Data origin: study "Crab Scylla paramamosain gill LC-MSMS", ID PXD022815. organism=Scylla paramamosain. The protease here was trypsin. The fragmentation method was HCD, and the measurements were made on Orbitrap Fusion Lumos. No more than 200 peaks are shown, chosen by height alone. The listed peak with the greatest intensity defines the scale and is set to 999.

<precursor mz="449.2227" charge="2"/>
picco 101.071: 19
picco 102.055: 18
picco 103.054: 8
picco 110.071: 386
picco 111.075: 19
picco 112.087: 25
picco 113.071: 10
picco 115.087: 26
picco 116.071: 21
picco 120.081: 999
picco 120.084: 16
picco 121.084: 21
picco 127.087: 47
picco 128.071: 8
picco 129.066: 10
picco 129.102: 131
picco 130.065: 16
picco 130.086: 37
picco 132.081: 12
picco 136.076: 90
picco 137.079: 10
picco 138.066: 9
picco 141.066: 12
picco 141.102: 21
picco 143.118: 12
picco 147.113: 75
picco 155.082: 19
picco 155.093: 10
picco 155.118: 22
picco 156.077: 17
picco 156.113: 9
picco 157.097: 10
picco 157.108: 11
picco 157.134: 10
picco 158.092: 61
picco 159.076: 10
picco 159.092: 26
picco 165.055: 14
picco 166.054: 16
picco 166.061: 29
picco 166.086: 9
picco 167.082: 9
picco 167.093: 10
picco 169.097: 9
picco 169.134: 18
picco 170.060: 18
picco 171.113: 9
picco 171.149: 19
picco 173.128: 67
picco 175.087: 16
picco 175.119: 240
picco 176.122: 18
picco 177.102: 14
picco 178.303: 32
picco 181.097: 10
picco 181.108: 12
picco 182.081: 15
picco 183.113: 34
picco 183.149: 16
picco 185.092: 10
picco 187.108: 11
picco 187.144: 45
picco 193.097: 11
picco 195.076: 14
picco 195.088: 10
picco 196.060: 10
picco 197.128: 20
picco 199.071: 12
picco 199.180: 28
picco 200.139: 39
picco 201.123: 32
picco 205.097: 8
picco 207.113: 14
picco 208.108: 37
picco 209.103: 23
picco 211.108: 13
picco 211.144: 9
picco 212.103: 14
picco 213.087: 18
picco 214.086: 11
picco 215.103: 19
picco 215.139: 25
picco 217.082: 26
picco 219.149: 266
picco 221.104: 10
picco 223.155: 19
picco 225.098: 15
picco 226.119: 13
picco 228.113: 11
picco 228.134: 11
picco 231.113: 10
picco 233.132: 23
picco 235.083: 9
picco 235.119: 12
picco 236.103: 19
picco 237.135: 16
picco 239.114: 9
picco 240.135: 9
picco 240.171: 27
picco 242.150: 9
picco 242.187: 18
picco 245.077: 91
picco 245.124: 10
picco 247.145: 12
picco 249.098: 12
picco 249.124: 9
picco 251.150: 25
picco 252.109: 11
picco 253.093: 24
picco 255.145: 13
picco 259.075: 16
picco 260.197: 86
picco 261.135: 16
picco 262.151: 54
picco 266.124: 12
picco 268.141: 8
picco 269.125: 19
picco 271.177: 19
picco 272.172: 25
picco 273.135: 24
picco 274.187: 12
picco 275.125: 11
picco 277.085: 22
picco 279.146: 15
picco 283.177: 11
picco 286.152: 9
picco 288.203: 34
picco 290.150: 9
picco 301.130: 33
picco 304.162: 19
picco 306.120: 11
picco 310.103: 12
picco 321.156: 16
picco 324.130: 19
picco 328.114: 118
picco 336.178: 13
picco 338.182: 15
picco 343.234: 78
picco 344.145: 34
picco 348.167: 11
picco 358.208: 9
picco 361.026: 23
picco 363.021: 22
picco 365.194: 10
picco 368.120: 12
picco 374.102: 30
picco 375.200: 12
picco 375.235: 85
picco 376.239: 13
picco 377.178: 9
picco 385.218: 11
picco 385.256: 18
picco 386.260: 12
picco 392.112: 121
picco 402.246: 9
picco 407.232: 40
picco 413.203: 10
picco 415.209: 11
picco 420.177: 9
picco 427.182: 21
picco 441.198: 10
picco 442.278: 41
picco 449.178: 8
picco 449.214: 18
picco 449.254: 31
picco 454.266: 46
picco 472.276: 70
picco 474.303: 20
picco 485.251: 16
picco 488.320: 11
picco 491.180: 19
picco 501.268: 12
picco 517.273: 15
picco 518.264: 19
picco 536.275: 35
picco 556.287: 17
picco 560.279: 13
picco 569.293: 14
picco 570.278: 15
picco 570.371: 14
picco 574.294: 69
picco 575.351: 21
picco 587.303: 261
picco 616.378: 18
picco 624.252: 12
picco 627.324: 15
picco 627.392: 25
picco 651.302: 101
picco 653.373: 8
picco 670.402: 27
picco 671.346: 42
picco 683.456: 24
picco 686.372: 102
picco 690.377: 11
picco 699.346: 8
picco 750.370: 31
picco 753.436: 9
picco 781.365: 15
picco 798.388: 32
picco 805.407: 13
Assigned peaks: immonium E (102.055); immonium F (120.081); immonium F isotope (121.084); y1-H2O (129.102); y1-NH3 (130.086); y1 (147.113); a2 (219.149); y2-H2O (242.187); b2 (247.145); y2 (260.197); y3-CH4SO (343.234); int VDE (344.145); int DEM(ox)-H2O (374.102); int DEM(ox) (392.112); y3 (407.232); y4-CH4SO (472.276); int VDEM(ox) (491.180); y4-H2O (518.264); y4 (536.275); y5-CH4SO (587.303); y5 (651.302); y6-CH4SO (686.372); y6 (750.370)
Suggested sequence: FVDEM(ox)LK
Probability: 99%
Modifications: oxidation on M5 | Intensity explained: 39% | Backbone bonds with an ion: 6 of 6 | Protein's organism: Scylla paramamosain | Precursor neutral mass: 896.431 Da | Order not fixed by the main ion series: none